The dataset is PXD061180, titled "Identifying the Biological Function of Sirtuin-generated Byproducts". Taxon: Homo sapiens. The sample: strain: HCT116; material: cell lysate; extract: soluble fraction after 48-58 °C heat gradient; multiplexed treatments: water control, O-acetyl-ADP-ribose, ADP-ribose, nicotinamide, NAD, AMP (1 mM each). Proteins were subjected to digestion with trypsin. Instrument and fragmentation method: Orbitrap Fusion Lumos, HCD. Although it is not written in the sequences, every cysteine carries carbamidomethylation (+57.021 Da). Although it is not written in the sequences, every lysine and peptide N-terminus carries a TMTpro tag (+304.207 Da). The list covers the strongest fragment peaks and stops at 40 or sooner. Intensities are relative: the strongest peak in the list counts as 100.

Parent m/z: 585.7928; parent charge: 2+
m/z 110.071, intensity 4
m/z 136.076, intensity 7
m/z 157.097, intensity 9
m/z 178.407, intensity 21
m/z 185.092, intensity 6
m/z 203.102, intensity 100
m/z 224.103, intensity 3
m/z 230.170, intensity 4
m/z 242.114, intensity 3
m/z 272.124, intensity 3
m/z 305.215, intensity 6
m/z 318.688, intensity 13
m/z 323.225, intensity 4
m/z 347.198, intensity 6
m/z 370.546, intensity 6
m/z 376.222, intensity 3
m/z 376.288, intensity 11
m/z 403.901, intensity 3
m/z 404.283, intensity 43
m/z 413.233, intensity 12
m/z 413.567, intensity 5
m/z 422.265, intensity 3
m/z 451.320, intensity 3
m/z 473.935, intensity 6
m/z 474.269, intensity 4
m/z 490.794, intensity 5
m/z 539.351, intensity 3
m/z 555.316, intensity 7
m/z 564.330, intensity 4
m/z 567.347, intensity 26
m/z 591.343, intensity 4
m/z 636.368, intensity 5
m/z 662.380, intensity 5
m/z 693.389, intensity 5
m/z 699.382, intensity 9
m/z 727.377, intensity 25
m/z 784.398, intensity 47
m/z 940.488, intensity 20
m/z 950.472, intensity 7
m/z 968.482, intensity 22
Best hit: VYCGPSPS (0.98)
Calculated monoisotopic mass: 1169.5712 Da; Organism: Homo sapiens; Observed mass: 1169.571 Da; Order not fixed by the main ion series: P5-S6, P7-S8
Fragment assignments: 136.08 (imm(Y)); 185.09 (y(2)-H2O); 203.10 (y(2)); 224.10 (internal GPS-H2O); 242.11 (internal GPS); 272.12 (y(3)-H2O); 305.22 (whole tag); 376.29 (a(1)); 404.28 (b(1)); 539.35 (a(2)); 567.35 (b(2)); 699.38 (a(3)); 727.38 (b(3)); 784.40 (b(4)); 940.49 (a(6)); 950.47 (b(6)-H2O); 968.48 (b(6))